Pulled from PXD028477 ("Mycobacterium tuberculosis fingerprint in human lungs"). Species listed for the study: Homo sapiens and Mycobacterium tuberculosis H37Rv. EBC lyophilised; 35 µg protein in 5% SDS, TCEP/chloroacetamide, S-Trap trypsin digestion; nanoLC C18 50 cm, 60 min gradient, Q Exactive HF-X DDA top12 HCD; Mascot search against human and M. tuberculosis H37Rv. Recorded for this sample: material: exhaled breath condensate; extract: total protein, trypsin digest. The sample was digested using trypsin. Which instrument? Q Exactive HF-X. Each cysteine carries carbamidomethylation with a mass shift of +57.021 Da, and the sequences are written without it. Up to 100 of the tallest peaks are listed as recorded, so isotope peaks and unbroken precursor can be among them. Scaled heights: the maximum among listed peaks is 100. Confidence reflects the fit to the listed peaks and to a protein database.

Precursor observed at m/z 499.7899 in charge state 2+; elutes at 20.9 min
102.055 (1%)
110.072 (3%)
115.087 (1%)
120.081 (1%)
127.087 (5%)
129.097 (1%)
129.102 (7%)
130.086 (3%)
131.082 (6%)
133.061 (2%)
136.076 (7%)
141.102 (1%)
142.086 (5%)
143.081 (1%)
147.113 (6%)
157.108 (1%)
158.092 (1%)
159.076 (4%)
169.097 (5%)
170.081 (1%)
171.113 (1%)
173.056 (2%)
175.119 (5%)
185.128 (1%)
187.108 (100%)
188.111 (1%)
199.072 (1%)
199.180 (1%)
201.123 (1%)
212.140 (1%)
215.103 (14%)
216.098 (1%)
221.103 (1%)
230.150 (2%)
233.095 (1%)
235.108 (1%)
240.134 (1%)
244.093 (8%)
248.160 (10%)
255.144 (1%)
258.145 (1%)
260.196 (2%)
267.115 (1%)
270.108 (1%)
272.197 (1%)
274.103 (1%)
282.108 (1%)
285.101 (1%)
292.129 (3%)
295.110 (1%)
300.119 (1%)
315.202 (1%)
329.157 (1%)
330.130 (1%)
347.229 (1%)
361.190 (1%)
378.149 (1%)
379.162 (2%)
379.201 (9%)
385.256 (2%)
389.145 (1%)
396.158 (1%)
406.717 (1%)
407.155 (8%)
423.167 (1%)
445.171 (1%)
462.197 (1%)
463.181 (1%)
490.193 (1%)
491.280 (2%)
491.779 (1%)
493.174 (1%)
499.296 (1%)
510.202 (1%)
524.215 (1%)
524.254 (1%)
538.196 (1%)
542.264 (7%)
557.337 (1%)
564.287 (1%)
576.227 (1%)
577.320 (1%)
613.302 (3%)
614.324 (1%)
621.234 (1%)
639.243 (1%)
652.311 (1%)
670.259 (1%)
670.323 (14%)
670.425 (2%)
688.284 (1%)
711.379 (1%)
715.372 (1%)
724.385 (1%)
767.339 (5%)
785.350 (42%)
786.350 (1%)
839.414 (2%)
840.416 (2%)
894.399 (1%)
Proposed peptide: RGDLPTALR 0.85
PTMs: none
Formula: C42H75N15O13
Calculated monoisotopic mass: 997.5669 Da
Share of listed intensity explained: 4%
Bonds covered: 4 of 8
From protein: Possible lipoprotein peptidase LpqM (lpqM, P96265)
Neutral mass: 997.565 Da
Residues the ladder does not order: R1-D3, P5-A7
Ions assigned:
175.12  y1
557.34  y5
670.43  y6
329.16  b3
711.38  b7
157.11  y1-H2O
158.09  y1-NH3
491.28  prec-NH3^2
491.78  prec-NH3^2+i
Likely co-fragmented peptide: DVDGAYMTK, 2+, precursor 500.23. Ions: y1 147.11, b2 215.10, y2 248.16, b3 330.13, y3 379.20, y4 542.26, y5 613.30, y6 670.32, y7 785.35